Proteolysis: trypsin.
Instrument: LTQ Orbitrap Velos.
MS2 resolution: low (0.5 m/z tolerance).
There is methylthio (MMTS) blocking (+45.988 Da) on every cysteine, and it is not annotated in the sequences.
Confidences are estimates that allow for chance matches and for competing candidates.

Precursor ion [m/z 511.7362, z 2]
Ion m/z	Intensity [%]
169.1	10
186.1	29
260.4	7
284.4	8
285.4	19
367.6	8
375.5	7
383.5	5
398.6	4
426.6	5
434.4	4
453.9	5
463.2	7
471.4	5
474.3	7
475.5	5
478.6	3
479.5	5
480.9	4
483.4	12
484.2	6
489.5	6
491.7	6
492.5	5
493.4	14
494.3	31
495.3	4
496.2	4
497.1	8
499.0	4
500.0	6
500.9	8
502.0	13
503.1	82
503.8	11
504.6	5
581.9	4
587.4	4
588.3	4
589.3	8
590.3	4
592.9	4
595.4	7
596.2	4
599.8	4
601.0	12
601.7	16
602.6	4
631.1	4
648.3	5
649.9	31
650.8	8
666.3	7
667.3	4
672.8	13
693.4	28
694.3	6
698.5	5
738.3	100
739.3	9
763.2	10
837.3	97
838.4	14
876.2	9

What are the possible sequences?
{"GQVCDVDIK": "99%"}

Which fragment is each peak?
474.3 y4+, 589.3 y5+, 738.3 y6+, 837.3 y7+, 483.4 y8++, 186.1 b2+, 648.3 b6+, 763.2 b7+, 876.2 b8+, 169.1 b2-NH3+, 631.1 b6-NH3+, 503.1 precursor-H2O++, 590.3 y5+ M+1, 739.3 y6+ M+1, 838.4 y7+ M+1